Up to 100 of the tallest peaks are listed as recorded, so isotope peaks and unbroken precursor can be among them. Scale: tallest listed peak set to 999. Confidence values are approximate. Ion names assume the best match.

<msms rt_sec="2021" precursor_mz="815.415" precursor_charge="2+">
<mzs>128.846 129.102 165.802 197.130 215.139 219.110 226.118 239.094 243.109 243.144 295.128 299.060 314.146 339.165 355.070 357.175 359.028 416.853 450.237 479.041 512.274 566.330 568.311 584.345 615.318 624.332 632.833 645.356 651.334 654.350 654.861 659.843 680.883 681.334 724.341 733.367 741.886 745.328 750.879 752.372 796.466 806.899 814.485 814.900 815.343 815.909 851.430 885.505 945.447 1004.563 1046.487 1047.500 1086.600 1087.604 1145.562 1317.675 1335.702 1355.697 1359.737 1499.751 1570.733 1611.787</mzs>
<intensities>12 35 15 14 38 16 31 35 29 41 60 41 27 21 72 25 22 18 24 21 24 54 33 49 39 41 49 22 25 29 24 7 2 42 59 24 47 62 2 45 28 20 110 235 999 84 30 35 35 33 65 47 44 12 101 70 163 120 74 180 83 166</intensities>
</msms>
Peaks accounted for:
  295.128 y(2) +FE
  745.328 y(6)
  945.447 y(8) +SL
  1046.487 y(9) +T
  1145.562 y(10) +V
  357.175 b(3) +ELN
  584.345 b(5) +KV
  885.505 b(8) +TSL
  632.833 b(11) 2+ +HNQ
  1335.702 b(12) +A
  741.886 b(13) 2+ +F
  339.165 b(3)-H2O
  566.330 b(5)-H2O
  1004.563 b(9)-H2O
  624.332 b(11)-NH3 2+
  1317.675 b(12)-H2O
  659.843 b(12)-NH3 2+
  733.367 b(13)-NH3 2+
  215.139 a(2)
  806.899 p-NH3 2+
  314.146 int(NQA)
  1047.500 y(9) isotope
Proposed peptide: ELNKVTSLHNQAFE
Probability correct: 0.99
Mods: none
Formula: C71H112N20O24
Calculated mass: 1628.8158 Da
Backbone bonds with an ion: 8 of 13
Source protein: RB1-inducible coiled-coil protein 1 (RB1CC1, Q8TDY2)
Position in protein: 1154-1167
Organism: Homo sapiens

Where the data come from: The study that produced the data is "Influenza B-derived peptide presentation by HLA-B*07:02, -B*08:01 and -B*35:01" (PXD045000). The sample comes from Homo sapiens. Enzyme field: none; sample not digested. Instrument = Q Exactive.